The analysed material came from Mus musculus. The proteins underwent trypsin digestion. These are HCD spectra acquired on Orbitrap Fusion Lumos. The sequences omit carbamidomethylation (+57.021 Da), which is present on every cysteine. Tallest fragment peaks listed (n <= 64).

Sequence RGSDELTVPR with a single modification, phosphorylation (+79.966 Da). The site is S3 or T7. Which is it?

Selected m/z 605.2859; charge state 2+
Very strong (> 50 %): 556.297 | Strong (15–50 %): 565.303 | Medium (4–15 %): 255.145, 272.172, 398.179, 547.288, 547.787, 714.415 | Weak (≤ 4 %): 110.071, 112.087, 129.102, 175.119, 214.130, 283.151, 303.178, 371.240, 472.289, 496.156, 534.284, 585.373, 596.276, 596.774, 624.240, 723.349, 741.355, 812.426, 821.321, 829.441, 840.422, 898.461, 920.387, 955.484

Position of the modification: S3. Written out: RGS[Phospho]DELTVPR. A modification at S3 accounts for y5 at 585.373, y6 at 714.415 and y7 at 829.441, whereas one at T7 does not.

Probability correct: 99%
Peak labels: 112.087 R-NH3 immonium, 175.119 y1, 214.130 b2, 255.145 y2-NH3, 272.172 y2, 283.151 b3-H3PO4, 371.240 y3, 398.179 b4-H3PO4, 472.289 y4, 496.156 b4, 556.297 prec-H3PO4++, 585.373 y5, 596.276 prec-H2O++, 596.774 prec-NH3++, 714.415 y6, 741.355 b7-H3PO4, 821.321 b7-H2O, 829.441 y7, 840.422 b8-H3PO4, 898.461 y8-H3PO4, 920.387 b8-H2O, 955.484 y9-H3PO4